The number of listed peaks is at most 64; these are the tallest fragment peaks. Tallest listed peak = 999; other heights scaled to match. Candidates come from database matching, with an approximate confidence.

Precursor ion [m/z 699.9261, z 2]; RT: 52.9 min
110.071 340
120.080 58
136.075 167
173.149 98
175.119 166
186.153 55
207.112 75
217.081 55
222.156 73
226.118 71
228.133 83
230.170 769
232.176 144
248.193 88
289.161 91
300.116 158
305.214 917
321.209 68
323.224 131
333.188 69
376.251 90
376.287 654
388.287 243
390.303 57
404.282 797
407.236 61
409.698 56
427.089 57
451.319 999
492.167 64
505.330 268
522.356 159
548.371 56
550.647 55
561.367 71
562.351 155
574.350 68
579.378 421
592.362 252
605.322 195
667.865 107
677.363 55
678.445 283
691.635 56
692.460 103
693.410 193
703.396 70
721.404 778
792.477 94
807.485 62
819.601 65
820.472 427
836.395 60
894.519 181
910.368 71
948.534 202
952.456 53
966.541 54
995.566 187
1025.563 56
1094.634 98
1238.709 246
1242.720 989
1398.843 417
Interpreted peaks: y1 +K[TMTpro] at 451.319, y2 +Q at 579.378, y3 +V at 678.445, y4 +E at 807.485, y5 +S at 894.519, y6 +T at 995.566, b1 +[TMTpro]-V at 404.282, b2 +T at 505.330, b3 +S at 592.362, b4 +E at 721.404, b5 +V at 820.472, b6 +Q at 948.534, y2-H2O at 561.367, y2-NH3 at 562.351, b3-H2O at 574.350, b4-H2O at 703.396, a1 at 376.287, a4 at 693.410, a5 at 792.477, parent at 1398.843, internal SE at 217.081, internal VQ at 228.133, intact tag at 305.214
Peptide: [TMTpro]-VTSEVQK[TMTpro] [99%]
Modifications: a TMTpro tag on the N-terminus and a TMTpro tag on K7; Formula: C49[13C]14H109N11[15N]4O19; Mass error: +0.1 ppm; Matched intensity: 57%; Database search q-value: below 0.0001; Organism: Mus musculus; Stretches of unproven order: none

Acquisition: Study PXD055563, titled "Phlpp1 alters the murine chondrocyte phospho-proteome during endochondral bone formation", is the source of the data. Material from Mus musculus was analysed. Conditions of this sample: material: chondrocytes; extract: total protein (unenriched); fraction: 05. The digesting enzyme was trypsin. Instrument | Orbitrap Fusion Lumos.